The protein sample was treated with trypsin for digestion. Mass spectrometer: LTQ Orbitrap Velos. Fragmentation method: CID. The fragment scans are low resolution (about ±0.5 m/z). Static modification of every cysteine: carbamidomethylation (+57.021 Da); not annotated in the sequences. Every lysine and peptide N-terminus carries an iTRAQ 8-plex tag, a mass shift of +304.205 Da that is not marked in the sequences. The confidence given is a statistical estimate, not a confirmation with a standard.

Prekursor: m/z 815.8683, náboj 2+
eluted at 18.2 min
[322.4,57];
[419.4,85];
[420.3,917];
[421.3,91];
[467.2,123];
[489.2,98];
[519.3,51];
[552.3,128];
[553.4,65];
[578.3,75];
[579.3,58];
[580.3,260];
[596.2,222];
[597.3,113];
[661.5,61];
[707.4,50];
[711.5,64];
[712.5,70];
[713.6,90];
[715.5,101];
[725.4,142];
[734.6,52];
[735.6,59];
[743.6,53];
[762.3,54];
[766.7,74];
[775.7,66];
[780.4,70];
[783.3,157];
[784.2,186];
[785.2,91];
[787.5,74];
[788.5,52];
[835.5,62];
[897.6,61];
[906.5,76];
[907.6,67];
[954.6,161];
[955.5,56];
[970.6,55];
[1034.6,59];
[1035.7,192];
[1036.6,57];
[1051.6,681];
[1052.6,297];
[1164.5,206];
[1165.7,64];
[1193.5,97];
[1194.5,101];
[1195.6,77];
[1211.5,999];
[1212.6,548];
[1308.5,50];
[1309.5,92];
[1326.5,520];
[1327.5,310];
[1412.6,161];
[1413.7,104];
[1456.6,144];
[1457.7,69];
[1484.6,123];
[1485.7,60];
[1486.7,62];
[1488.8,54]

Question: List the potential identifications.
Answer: DCPGTAEEYER
Assignment confidence: secure

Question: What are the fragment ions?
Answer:
| m/z | ion |
|---|---|
| 420.3 | b1 |
| 421.3 | b1 isotope |
| 467.2 | y3 |
| 552.3 | a2 |
| 578.3 | y4-H2O |
| 580.3 | b2 |
| 596.2 | y4 |
| 597.3 | y4 isotope |
| 707.4 | y5-H2O |
| 725.4 | y5 |
| 734.6 | b4 |
| 835.5 | b5 |
| 897.6 | y7 |
| 906.5 | b6 |
| 954.6 | y8 |
| 955.5 | y8 isotope |
| 1034.6 | y9-NH3 |
| 1035.7 | b7 |
| 1036.6 | b7 isotope |
| 1051.6 | y9 |
| 1052.6 | y9 isotope |
| 1164.5 | b8 |
| 1165.7 | b8 isotope |
| 1193.5 | y10-H2O |
| 1194.5 | y10-NH3 |
| 1195.6 | y10-NH3 isotope |
| 1211.5 | y10 |
| 1212.6 | y10 isotope |
| 1309.5 | b9-H2O |
| 1456.6 | b10 |
| 1457.7 | b10 isotope |

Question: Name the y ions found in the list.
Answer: y3, y4, y5, y7, y8, y9 and y10.

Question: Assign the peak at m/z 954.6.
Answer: The peak at m/z 954.6 is the ion y8, which here means the last 8 residues (GTAEEYER), charge 1+.

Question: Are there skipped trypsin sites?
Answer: No site was missed.

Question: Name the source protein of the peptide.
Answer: Cytoplasmic FMR1-interacting protein (Cyfip2, A0A0G2JT63, Rattus norvegicus), residues 426 to 436.